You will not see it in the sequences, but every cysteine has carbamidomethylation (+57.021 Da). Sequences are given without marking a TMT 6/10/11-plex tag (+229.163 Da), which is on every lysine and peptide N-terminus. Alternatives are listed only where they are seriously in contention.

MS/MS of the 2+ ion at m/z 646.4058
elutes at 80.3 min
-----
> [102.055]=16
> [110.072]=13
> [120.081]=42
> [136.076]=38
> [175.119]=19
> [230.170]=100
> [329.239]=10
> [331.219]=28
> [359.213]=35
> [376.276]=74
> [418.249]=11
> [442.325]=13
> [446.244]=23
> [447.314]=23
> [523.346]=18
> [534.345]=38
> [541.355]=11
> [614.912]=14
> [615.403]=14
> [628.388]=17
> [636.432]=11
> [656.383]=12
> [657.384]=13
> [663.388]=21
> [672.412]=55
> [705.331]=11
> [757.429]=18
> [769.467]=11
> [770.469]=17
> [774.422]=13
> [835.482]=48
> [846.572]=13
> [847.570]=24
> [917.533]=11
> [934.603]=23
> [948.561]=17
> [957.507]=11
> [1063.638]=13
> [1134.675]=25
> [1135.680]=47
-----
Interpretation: ESPLLFK
Confidence: tentative
Ion assignments:
376.28,y1
523.35,y2
636.43,y3
846.57,y5
359.21,b1
446.24,b2
656.38,b4
769.47,b5
331.22,a1
418.25,a2
628.39,a4
102.06,E immonium
120.08,F immonium
230.17,cleaved tag

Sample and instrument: Sample source (organism): Mus musculus. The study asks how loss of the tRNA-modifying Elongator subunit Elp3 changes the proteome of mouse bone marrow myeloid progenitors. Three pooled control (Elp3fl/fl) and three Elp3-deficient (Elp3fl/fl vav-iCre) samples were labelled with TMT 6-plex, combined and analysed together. The sample: material: bone marrow myeloid progenitor cells (Lineage- Sca1- Kit+); genotypes mixed: control (Elp3 floxed) and Elp3-deficient (Elp3 floxed vav-iCre), 3 each. Protease used: trypsin. MS used: Q Exactive.